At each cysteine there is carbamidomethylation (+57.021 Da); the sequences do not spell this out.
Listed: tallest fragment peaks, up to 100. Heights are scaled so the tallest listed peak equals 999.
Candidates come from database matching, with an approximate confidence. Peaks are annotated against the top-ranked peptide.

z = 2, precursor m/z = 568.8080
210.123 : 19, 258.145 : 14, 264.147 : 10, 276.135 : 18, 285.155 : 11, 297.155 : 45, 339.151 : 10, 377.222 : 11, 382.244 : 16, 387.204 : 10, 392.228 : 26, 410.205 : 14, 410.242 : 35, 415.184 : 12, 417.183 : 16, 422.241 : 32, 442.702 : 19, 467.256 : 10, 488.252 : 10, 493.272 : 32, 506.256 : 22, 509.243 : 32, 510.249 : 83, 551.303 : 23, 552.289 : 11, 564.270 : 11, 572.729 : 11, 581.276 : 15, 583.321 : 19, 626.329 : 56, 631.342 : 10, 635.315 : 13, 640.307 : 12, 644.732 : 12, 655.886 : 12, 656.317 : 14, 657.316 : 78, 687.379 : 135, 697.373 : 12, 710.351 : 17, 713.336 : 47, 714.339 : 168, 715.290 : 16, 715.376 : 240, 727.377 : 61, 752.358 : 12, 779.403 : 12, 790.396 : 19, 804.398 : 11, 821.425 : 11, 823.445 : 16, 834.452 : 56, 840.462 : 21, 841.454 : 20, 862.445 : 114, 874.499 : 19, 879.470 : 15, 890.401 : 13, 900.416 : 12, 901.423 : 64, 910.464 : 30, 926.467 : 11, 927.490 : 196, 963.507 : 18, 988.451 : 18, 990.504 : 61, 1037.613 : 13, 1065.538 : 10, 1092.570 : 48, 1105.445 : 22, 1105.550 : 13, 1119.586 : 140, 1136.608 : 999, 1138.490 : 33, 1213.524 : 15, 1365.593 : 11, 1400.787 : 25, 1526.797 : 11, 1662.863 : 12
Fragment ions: no assignments
Candidate: unassigned
Measured neutral mass: 1135.601 Da

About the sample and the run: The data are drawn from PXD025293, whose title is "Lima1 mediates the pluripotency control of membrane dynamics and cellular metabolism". Material from Mus musculus was analysed. Conditions of this sample: treatment: proximity-dependent biotinylation of Lima1 interactors; extract: anti-biotin antibody enrichment of biotinylated peptides. Digestion of the proteins employed trypsin. Data were collected on timsTOF Pro. Multiply charged fragments may be listed at their singly charged m/z, since the data were charge-deconvoluted.